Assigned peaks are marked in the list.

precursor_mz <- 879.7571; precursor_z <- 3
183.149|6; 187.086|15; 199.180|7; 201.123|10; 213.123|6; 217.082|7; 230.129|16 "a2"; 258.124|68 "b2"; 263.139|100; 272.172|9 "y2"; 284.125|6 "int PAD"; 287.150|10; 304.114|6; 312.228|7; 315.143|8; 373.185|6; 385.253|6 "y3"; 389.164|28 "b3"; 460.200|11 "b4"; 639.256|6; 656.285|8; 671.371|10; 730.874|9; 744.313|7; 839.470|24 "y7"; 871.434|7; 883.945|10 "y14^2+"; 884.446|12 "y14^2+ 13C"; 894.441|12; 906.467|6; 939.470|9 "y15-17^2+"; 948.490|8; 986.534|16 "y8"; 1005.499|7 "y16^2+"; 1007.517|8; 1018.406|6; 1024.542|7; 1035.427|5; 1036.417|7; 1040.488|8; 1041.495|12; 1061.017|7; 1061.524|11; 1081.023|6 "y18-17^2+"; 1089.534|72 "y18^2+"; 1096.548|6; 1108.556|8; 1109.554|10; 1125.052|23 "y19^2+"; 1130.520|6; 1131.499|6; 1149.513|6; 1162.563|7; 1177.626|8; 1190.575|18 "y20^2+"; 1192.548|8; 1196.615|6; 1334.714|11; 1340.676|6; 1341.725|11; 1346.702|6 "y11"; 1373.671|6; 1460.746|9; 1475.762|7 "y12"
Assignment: AWMAPADQPH[Carbamidomethyl]ENFVFPEEVLPR 65%
Measured neutral mass: 2636.249 Da

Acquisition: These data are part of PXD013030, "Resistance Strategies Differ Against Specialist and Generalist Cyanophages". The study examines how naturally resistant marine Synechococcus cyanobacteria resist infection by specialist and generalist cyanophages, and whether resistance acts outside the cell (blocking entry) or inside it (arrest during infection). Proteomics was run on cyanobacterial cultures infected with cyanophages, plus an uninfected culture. Recorded for this sample: organism: Synechococcus; treatment: cyanophage infection. The digesting enzyme was trypsin. How were the spectra acquired? On Q Exactive, using HCD.